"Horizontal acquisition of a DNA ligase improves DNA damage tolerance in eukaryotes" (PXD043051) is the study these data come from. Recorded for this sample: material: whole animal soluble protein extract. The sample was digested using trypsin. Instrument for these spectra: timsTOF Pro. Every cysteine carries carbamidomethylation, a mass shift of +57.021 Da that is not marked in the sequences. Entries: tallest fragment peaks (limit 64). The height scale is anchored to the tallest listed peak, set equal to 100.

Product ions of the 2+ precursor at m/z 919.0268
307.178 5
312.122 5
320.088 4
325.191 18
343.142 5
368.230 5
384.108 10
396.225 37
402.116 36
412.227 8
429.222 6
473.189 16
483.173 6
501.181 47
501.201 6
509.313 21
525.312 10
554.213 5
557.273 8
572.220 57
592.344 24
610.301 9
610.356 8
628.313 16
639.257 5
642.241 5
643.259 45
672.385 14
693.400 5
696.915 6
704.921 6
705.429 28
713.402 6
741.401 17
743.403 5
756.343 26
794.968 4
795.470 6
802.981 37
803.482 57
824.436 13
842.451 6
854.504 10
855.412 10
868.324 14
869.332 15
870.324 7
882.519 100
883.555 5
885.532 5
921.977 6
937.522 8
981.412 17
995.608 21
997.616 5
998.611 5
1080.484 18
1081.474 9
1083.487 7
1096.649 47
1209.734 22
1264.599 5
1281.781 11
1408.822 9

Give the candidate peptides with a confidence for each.
MTPVQAITIPLFLQHK [99%]

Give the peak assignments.
y3 = 412.227, y4 = 525.312, y5 = 672.385, y7 = 882.519, y8 = 995.608, y9 = 1096.649, y10 = 1209.734, y12 = 1408.822, y12^2 = 704.921, y14^2 = 802.981, b4 = 429.222, b5 = 557.273, b6 = 628.313, b7 = 741.401, b8 = 842.451, b6-H2O = 610.301, b8-H2O = 824.436, b9-H2O = 937.522, a7 = 713.402, int. PVQA = 396.225, int. PVQAIT = 610.356, y14^2+i = 803.482

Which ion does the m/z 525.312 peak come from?
The m/z 525.312 peak is y4, meaning the last 4 residues (LQHK), charge 1+.